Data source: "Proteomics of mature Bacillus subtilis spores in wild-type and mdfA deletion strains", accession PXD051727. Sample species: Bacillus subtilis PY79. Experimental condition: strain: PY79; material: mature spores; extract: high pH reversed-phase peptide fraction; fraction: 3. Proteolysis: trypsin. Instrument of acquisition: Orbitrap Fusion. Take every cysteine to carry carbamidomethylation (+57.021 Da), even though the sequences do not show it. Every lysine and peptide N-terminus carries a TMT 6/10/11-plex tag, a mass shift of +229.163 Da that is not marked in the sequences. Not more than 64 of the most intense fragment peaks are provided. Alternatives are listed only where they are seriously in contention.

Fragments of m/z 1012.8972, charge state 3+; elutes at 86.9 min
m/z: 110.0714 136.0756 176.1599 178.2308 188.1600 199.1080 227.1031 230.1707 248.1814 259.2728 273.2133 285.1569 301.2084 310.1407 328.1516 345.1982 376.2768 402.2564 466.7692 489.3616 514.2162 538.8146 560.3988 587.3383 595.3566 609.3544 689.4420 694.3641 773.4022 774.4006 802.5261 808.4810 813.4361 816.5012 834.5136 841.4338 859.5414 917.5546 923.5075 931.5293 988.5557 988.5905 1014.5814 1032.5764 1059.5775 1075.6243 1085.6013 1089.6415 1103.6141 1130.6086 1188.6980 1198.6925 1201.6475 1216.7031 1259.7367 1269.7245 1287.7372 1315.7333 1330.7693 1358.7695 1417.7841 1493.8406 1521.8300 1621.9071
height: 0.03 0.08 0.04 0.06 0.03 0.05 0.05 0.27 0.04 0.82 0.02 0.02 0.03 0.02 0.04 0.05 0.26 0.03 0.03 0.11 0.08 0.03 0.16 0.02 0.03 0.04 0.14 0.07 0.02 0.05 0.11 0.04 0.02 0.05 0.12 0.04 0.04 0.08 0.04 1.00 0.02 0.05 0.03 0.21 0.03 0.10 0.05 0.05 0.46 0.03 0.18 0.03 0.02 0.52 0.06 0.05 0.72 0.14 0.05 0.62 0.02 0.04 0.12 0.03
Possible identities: {"DKGGN(deam)TAIAAYVTPETADIEALK": 0.99}
Formula: C126[13C]12H225N28[15N]3O44 | Monoisotopic mass: 3035.6635 Da | Mass error: +2.1 ppm | Bond coverage: 18 of 22 | Source protein: Surfactin synthase subunit 2 (srfAB, Q04747) | Species: Bacillus subtilis | Observed mass: 3035.670 Da | Order not fixed by the main ion series: K2-G4, V12-T13, P14-E15
Ions assigned: imm. Y at 136.0756, internal TP at 199.1080, internal PE at 227.1031, tag ion at 230.1707, internal TPE-18 at 310.1407, internal TPE at 328.1516, b1 at 345.1982, y1 at 376.2768, y2 at 489.3616, internal PETAD at 514.2162, y3 at 560.3988, internal KGGN(deam) at 587.3383, y4 at 689.4420, y5 at 802.5261, b4 at 816.5012, y6 at 917.5546, b5 at 931.5293, y7 at 988.5905, b6 at 1032.5764, a7 at 1075.6243, b7-18 at 1085.6013, y8 at 1089.6415, b7 at 1103.6141, y20-18^2 at 1130.6086, a8 at 1188.6980, b8-18 at 1198.6925, y9-17 at 1201.6475, b8 at 1216.7031, a9 at 1259.7367, b9-18 at 1269.7245, b9 at 1287.7372, y10 at 1315.7333, a10 at 1330.7693, b10 at 1358.7695, a11 at 1493.8406, b11 at 1521.8300